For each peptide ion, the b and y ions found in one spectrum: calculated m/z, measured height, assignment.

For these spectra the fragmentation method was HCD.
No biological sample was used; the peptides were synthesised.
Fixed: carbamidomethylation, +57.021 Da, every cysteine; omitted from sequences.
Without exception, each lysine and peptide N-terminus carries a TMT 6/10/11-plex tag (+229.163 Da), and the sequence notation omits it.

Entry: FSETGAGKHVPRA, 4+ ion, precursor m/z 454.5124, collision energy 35
290.172 <0.12> <y5 2+>
331.877 <0.07> <y7 3+>
343.209 <0.53> <y3>
355.556 <0.08> <y8 3+>
377.239 <0.41> <b1>
408.245 <0.09> <y10 3+>
442.277 <0.23> <y4>
464.271 <0.70> <b2>
468.801 <0.13> <y6 2+>
497.311 <0.65> <y7 2+>
532.830 <0.43> <y8 2+>
561.341 <1.00> <y9 2+>
579.336 <0.19> <y5>
593.313 <0.79> <b3>
611.865 <0.40> <y10 2+>
618.853 <0.25> <b8 2+>
694.361 <0.11> <b4>
719.902 <0.06> <y12 2+>
751.382 <0.21> <b5>

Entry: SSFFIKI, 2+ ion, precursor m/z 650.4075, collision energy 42
317.202 <0.34> <b1>
404.234 <0.43> <b2>
489.360 <1.00> <y2>
551.303 <0.58> <b3>
584.860 <0.11> <b6 2+>
602.444 <0.52> <y3>
698.371 <0.80> <b4>
749.512 <0.23> <y4>
811.455 <0.39> <b5>
896.581 <0.07> <y5>
983.613 <0.15> <y6>

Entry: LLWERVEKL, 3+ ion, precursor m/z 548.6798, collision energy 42
132.102 <0.04> <y1>
343.254 <0.78> <b1>
437.290 <0.35> <y5 2+>
456.338 <1.00> <b2>
464.284 <0.28> <b5 2+>
489.360 <0.49> <y2>
501.811 <0.05> <y6 2+>
513.819 <0.02> <b6 2+>
578.340 <0.17> <b7 2+>
594.851 <0.18> <y7 2+>
618.402 <0.48> <y3>
642.418 <0.46> <b3>
651.393 <0.29> <y8 2+>
717.471 <0.35> <y4>
771.460 <0.24> <b4>
1155.672 <0.04> <b7>
1188.694 <0.01> <y7>
1301.778 <0.01> <y8>

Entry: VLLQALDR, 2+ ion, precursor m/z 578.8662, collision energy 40
175.119 <1.00> <y1>
290.146 <0.07> <y2>
329.239 <0.42> <b1>
442.323 <0.36> <b2>
474.267 <0.09> <y4>
555.407 <0.36> <b3>
602.326 <0.06> <y5>
683.465 <0.41> <b4>
715.410 <0.15> <y6>
754.502 <0.32> <b5>
828.494 <0.32> <y7>
982.613 <0.18> <b7>

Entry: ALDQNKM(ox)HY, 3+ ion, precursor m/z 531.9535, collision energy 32
182.081 <0.11> <y1>
301.207 <0.04> <b1>
319.140 <0.37> <y2>
412.220 <0.03> <y4 2+>
414.291 <0.08> <b2>
466.175 <0.06> <y3>
529.318 <0.69> <b3>
533.271 <0.10> <y6 2+>
564.843 <1.00> <b6 2+>
638.360 <0.61> <b7 2+>
657.377 <0.17> <b4>
706.890 <0.06> <b8 2+>
771.420 <0.07> <b5>
823.433 <0.02> <y4>

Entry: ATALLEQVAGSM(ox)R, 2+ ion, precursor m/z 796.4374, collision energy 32
175.119 <0.60> <y1>
301.207 <1.00> <b1>
402.255 <0.48> <b2>
466.208 <0.11> <y4>
473.292 <0.61> <b3>
537.245 <0.17> <y5>
586.376 <0.91> <b4>
699.460 <0.84> <b5>
828.503 <0.80> <b6>
893.415 <0.20> <y8>
956.561 <0.71> <b7>
1006.499 <0.27> <y9>
1055.630 <0.84> <b8>
1119.583 <0.16> <y10>
1126.667 <0.75> <b9>
1183.688 <0.20> <b10>
1190.620 <0.17> <y11>
1270.720 <0.11> <b11>
1291.667 <0.28> <y12>

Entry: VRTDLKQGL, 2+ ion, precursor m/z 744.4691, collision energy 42
329.239 <0.24> <b1>
351.211 <0.03> <b4 2+>
485.340 <0.19> <b2>
580.353 <0.06> <y8 2+>
586.387 <0.27> <b3>
650.411 <0.14> <b7 2+>
674.440 <0.21> <y4>
678.922 <0.15> <b8 2+>
701.414 <1.00> <b4>
787.524 <0.41> <y5>
814.498 <0.20> <b5>
902.551 <0.07> <y6>
1003.599 <0.09> <y7>
1159.700 <0.05> <y8>

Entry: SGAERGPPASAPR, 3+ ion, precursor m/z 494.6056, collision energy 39
175.119 <1.00> <y1>
272.172 <0.19> <y2>
299.669 <0.12> <y6 2+>
317.202 <0.10> <b1>
343.209 <0.08> <y3>
348.195 <0.13> <y7 2+>
365.706 <0.26> <b5 2+>
374.224 <0.09> <b2>
394.217 <0.21> <b6 2+>
430.241 <0.20> <y4>
442.743 <0.07> <b7 2+>
445.261 <0.34> <b3>
454.757 <0.15> <y9 2+>
491.269 <0.06> <b8 2+>
501.278 <0.20> <y5>
526.788 <0.17> <b9 2+>
570.304 <0.45> <b10 2+>
574.303 <0.31> <b4>
583.307 <0.12> <y12 2+>
598.331 <0.77> <y6>
605.823 <0.16> <b11 2+>
654.349 <0.12> <b12 2+>
695.383 <0.35> <y7>
752.405 <0.49> <y8>

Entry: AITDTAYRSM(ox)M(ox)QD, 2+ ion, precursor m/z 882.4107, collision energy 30
262.103 <0.07> <y2>
301.207 <0.65> <b1>
409.139 <0.09> <y3>
414.291 <0.53> <b2>
515.339 <0.17> <b3>
561.311 <0.22> <b8 2+>
604.827 <0.08> <b9 2+>
630.366 <1.00> <b4>
643.206 <0.03> <y5>
678.345 <0.05> <b10 2+>
731.414 <0.09> <b5>
802.451 <0.22> <b6>
815.892 <0.19> <b12 2+>
962.371 <0.04> <y7>
965.514 <0.16> <b7>
1134.455 <0.18> <y9>
1249.482 <0.04> <y10>
1350.530 <0.08> <y11>
1463.614 <0.04> <y12>

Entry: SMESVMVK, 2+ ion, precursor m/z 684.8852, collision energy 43
317.202 <0.92> <b1>
376.276 <0.54> <y1>
448.243 <0.39> <b2>
475.344 <0.21> <y2>
577.285 <0.93> <b3>
606.385 <0.18> <y3>
664.317 <1.00> <b4>
705.453 <0.03> <y4>
763.386 <0.34> <b5>
792.485 <0.07> <y5>
894.426 <0.19> <b6>

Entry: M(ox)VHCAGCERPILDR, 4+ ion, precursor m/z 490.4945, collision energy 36
175.119 <0.51> <y1>
290.146 <0.03> <y2>
307.170 <0.10> <b3 2+>
377.206 <0.22> <b1>
385.238 <0.09> <y6 2+>
387.185 <0.07> <b4 2+>
403.230 <0.09> <y3>
422.704 <0.02> <b5 2+>
449.537 <0.04> <b9 3+>
449.759 <0.04> <y7 2+>
451.215 <0.03> <b6 2+>
476.274 <0.20> <b2>
495.235 <0.12> <y12 3+>
516.314 <0.04> <y4>
528.257 <0.02> <y13 3+>
529.774 <0.06> <y8 2+>
531.230 <0.02> <b7 2+>
558.285 <0.50> <y9 2+>
593.803 <0.83> <y10 2+>
595.620 <0.01> <b13 3+>
595.751 <0.01> <b8 2+>
613.367 <0.36> <y5>
673.819 <1.00> <y11 2+>
742.348 <0.09> <y12 2+>
791.883 <0.02> <y13 2+>

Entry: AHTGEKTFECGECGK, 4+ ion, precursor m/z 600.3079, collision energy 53
217.152 <0.02> <y2 2+>
219.637 <0.34> <b2 2+>
270.161 <0.19> <b3 2+>
297.168 <0.03> <y3 2+>
298.671 <0.17> <b4 2+>
301.207 <0.91> <b1>
361.550 <0.12> <b6 3+>
363.193 <0.15> <b5 2+>
376.276 <0.47> <y1>
395.233 <0.04> <b7 3+>
433.297 <1.00> <y2>
438.266 <0.68> <b2>
539.314 <0.07> <b3>
541.822 <0.12> <b6 2+>
592.345 <0.05> <b7 2+>
593.328 <0.36> <y3>
596.335 <0.07> <b4>
665.880 <0.03> <b8 2+>
722.370 <0.03> <y4>
725.378 <0.08> <b5>
779.392 <0.04> <y5>

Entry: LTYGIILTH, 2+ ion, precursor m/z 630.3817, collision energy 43
156.077 <0.94> <y1>
257.124 <0.21> <y2>
343.254 <0.20> <b1>
370.208 <0.02> <y3>
444.302 <0.15> <b2>
483.293 <0.01> <y4>
607.365 <0.15> <b3>
664.387 <1.00> <b4>
777.471 <0.76> <b5>
890.555 <0.27> <b6>
1003.639 <0.04> <b7>

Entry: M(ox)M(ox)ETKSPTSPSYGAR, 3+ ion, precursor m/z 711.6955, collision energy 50
175.119 <1.00> <y1>
246.156 <0.07> <y2>
303.178 <0.16> <y3>
377.206 <0.06> <b1>
466.241 <0.18> <y4>
553.273 <0.07> <y5>
650.326 <0.51> <y6>
690.378 <0.18> <y11 2+>
737.358 <0.29> <y7>
740.901 <0.07> <y12 2+>
805.423 <0.04> <y13 2+>
838.405 <0.13> <y8>
935.458 <0.66> <y9>
1022.490 <0.31> <y10>